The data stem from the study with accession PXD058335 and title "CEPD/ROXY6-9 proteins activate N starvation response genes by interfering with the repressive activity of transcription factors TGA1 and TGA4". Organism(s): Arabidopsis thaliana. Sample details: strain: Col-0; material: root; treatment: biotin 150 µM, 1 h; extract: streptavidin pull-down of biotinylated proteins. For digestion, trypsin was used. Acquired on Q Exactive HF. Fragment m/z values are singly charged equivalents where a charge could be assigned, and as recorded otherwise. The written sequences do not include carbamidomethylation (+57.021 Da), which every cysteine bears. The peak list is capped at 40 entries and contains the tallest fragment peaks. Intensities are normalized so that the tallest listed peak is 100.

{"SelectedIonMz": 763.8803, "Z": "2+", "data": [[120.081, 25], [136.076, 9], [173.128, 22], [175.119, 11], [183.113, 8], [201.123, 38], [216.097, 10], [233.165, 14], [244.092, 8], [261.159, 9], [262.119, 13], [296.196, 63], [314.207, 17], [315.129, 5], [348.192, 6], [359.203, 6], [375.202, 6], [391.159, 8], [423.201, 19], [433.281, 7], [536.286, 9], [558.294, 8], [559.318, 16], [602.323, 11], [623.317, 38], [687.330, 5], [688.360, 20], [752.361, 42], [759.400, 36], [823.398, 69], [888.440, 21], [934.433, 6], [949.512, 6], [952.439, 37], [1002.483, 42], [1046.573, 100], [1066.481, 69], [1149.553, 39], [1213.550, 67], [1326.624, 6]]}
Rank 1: LSIFNEAESLTM[Oxidation]R
Chance of being right: 0.99
Chemical formula: C65H107N17O23S; Calculated mass: 1525.7446 Da; Precursor mass error: +0.9 ppm; Measured neutral mass: 1525.746 Da
Peak assignments: 120.081 [imm F], 173.128 [a2], 175.119 [y1], 183.113 [b2-H2O], 201.123 [b2], 216.097 [NE-CO internal], 233.165 [IF-CO internal], 244.092 [NE internal], 261.159 [IF internal], 262.119 [FN internal], 296.196 [b3-H2O], 314.207 [b3], 315.129 [NEA internal], 348.192 [SIF internal], 359.203 [y3-CH4SO], 375.202 [IFN internal], 391.159 [FNE internal], 423.201 [y3], 536.286 [y4], 558.294 [b5-NH3], 559.318 [y5-CH4SO], 623.317 [y5], 687.330 [b6-NH3], 688.360 [y6-CH4SO], 752.361 [y6], 759.400 [y7-CH4SO], 823.398 [y7], 888.440 [y8-CH4SO], 934.433 [y8-H2O], 952.439 [y8], 1002.483 [y9-CH4SO], 1066.481 [y9], 1149.553 [y10-CH4SO], 1213.550 [y10], 1326.624 [y11]